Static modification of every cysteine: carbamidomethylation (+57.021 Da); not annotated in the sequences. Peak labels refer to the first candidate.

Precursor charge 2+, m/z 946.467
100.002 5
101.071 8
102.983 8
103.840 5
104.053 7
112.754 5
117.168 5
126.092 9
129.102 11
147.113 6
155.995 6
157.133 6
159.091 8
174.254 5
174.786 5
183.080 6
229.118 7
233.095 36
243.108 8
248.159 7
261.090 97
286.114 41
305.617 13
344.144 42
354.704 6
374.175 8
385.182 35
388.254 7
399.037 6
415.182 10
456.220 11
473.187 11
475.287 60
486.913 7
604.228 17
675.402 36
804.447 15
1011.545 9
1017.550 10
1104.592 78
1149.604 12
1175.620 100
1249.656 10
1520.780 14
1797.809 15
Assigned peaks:
- y1 +K, 147.113
- y3 +K[Acetyl]A, 388.254
- y4 +S, 475.287
- y6 +TV, 675.402
- y7 +E, 804.447
- y9 +NV, 1017.550
- y10 +S, 1104.592
- y11 +A, 1175.620
- b2 +ME, 261.090
- b3 +I, 374.175
- b5 +DD, 604.228
- y1-H2O, 129.102
- a2, 233.095
- internal ID, 229.118
- internal IDD, 344.144
- internal DDLA, 415.182
- internal EIDD, 473.187
- immonium M, 104.053
- immonium K(ac)-NH3, 126.092
Putative peptide: MEIDDLASNVETVSK[Acetyl]AK, high
Formula: C79H134N20O31S; Matched intensity: 68%; Protein's organism: Mus musculus; Neutral mass: 1890.919 Da; Order taken from the database: M1-E2, N9-V10, T12-V13, K15-A16

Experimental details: Sample species: Mus musculus. The study asks how reduced PABPN1 levels cause muscle wasting by comparing proteome and acetylome of mouse muscles expressing shRNA against PABPN1 with control muscles. Acetylated peptides were enriched with anti-acetyl-lysine beads and analysed alongside total proteomes. Sample details: genotype: PABPN1 knockdown (shRNA); extract: acetyl-lysine peptide enrichment. Digest: trypsin. The peptides were measured on Q Exactive.